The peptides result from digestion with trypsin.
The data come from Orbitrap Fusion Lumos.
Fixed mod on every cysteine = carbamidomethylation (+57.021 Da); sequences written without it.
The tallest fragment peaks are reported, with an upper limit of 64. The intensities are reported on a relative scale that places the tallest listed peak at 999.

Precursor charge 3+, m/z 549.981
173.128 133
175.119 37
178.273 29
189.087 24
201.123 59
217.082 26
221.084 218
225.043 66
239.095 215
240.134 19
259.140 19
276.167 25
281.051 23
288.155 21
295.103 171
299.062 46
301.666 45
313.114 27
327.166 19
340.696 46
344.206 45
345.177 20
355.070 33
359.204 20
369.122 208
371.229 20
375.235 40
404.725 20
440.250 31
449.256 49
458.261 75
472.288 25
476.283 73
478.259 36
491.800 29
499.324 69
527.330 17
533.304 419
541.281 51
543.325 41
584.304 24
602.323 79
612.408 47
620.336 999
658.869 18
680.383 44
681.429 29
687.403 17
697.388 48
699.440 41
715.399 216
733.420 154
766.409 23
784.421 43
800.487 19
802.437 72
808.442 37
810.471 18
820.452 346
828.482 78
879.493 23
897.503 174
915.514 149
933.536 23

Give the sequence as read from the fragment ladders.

The neutral mass is 1646.921 Da for the 3+ precursor at m/z 549.981.

The y-ion series, read from the C-terminus, with a start of 19.018 (water plus a proton):
y1 175.119: +156.101 = R
y2 276.167: +101.048 = T
y3 375.235: +99.068 = V
y4 476.283: +101.048 = T
y5 533.304: +57.021 = G
y6 620.336: +87.032 = S
y7 733.420: +113.084 = L/I
y8 820.452: +87.032 = S
y9 933.536: +113.084 = L/I
Step from the final y ion to the whole peptide (MH+): 714.39 = residues not identified by this step

Beginning at a proton (1.007), read the b ions from the N-terminus:
b2 217.082: +216.075 = a gap that fits D + T, or E + S (order open)
b3 345.177: +128.095 = K
b4 458.261: +113.084 = L/I
b? 715.399: +257.138 = a gap that fits E + K, or R + T (order open)
b? 828.482: +113.083 = L/I
b? 915.514: +87.032 = S

The steps fix <216.075>KL<257.138>LSLSGTVTR, where a mass stands for residues that they leave open. L = Leu or Ile.

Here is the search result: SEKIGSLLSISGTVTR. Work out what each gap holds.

The gap of 216.075 is SE, calculated 216.075.
The gap of 257.138 is GSL, calculated 257.138.
Whole peptide: calculated 1646.920 Da, measured 1646.921.

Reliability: very strong, 99%
Peak identities: int SL-CO at 173.128, y1 at 175.119, a2 at 189.087, int SL at 201.123, b2 at 217.082, y2-NH3 at 259.140, y2 at 276.167, int SIS at 288.155, b3-H2O at 327.166, b3 at 345.177, int EKI at 371.229, y3 at 375.235, b4-H2O at 440.250, b9-H2O^2 at 449.256, b4 at 458.261, y4 at 476.283, y5 at 533.304, b6-H2O at 584.304, y6 at 620.336, a7 at 687.403, b7-H2O at 697.388, b7 at 715.399, y7 at 733.420, a8 at 800.487, y8-H2O at 802.437, b8-H2O at 810.471, y8 at 820.452, b8 at 828.482, b9-H2O at 897.503, b9 at 915.514, y9 at 933.536